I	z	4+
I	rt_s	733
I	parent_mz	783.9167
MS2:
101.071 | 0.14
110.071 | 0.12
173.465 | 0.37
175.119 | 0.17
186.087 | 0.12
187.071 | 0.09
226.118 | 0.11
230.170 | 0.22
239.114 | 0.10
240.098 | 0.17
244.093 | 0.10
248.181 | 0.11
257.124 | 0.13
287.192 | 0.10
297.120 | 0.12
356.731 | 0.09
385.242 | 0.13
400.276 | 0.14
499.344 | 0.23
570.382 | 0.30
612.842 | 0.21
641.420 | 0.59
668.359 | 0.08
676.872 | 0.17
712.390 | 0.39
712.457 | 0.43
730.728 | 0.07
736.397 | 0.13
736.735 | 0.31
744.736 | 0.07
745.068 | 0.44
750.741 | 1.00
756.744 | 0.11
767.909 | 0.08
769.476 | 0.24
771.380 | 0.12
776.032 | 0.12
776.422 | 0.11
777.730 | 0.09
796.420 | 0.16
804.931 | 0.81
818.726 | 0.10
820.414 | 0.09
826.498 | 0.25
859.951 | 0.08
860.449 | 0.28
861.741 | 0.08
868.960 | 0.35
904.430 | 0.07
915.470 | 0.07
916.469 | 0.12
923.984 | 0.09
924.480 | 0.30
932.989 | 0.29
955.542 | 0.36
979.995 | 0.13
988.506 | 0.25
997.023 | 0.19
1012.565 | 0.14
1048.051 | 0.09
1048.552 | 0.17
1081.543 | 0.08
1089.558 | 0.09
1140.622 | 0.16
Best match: [TMT6plex]-AVVAAAGGEGQQQQGQAQGQGQGQHK[TMT6plex]R
Certainty: firm, 99%
PTMs: a TMT 6/10/11-plex tag on the N-terminus and a TMT 6/10/11-plex tag on K26 | Elemental formula: C123[13C]8H216N44[15N]2O43 | Mass error: +1.2 ppm | Explained intensity: 61% | Bond coverage: 18 of 26 | Taxon: Chaetomium thermophilum | Neutral mass: 3131.638 Da | Order taken from the database: A1-V2, G19-K26
Annotation: 175.119 y(1); 612.842 y(9) 2+; 676.872 y(10) 2+; 712.390 y(11) 2+; 776.422 y(12) 2+; 804.931 y(13) 2+; 868.960 y(14) 2+; 932.989 y(15) 2+; 997.023 y(16) 2+; 1089.558 y(18) 2+; 400.276 b(2); 499.344 b(3); 570.382 b(4); 641.420 b(5); 712.457 b(6); 769.476 b(7); 826.498 b(8); 955.542 b(9); 1012.565 b(10); 1140.622 b(11); 668.359 y(10)-NH3 2+; 767.909 y(12)-NH3 2+; 796.420 y(13)-NH3 2+; 860.449 y(14)-NH3 2+; 924.480 y(15)-NH3 2+; 988.506 y(16)-NH3 2+; 186.087 internal GQ; 187.071 internal GE; 244.093 internal GGE; 257.124 internal QQ; 101.071 imm Q; 110.071 imm H; 230.170 tag ion

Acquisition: Sample from Thermochaetoides thermophila. Conditions of this sample: strain: CGMCC 3.17990; material: mycelium; medium: CCM medium; time: 3 days growth; temperature: 30, 50 and 55 °C mixed in one TMT set; fraction: 2. The proteins had been digested by trypsin. These are HCD spectra acquired on Q Exactive Plus.